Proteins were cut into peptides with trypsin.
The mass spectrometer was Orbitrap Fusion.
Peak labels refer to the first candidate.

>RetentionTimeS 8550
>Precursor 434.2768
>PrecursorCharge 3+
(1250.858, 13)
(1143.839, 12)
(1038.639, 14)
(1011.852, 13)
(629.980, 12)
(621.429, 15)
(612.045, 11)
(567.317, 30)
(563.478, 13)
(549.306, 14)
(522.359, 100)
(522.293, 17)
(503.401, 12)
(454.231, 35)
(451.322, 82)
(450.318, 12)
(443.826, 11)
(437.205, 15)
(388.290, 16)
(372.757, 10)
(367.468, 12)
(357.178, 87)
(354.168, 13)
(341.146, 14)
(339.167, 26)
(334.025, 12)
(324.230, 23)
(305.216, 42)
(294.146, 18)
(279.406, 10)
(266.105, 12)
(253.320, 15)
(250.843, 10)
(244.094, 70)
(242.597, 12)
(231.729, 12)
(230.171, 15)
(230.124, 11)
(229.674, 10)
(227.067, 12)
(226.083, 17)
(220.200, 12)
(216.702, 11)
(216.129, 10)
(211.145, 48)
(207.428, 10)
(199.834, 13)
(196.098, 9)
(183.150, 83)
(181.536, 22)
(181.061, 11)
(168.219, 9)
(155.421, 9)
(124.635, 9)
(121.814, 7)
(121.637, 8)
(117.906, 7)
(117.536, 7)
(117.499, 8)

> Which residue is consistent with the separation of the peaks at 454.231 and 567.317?
The gap is 113.086, which matches leucine or isoleucine (L/I), residue mass 113.084.

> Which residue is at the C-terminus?
K, lysine.

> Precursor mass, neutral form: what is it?
The value is 1299.809 Da, the product of (m/z − 1.00728) and 3.

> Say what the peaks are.
y1 +K(tmtpro) = 451.322 | y2 +A = 522.359 | y3 +V = 621.429 | b2 +QD = 244.094 | b3 +L = 357.178 | b4 +P = 454.231 | b5 +I = 567.317 | b2-H2O = 226.083 | b2-NH3 = 227.067 | b3-H2O = 339.167 | b4-NH3 = 437.205 | b5-H2O = 549.306 | int(LP-CO) = 183.150 | int(LP) = 211.145 | int(LPI) = 324.230 | whole tag = 305.216

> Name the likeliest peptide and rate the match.
QDLPILVAK(tmtpro)
Confidence: firm

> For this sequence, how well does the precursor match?
The m/z calculates to 434.2768, so the error is -0.1 ppm.

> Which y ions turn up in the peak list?
y1, y2 and y3.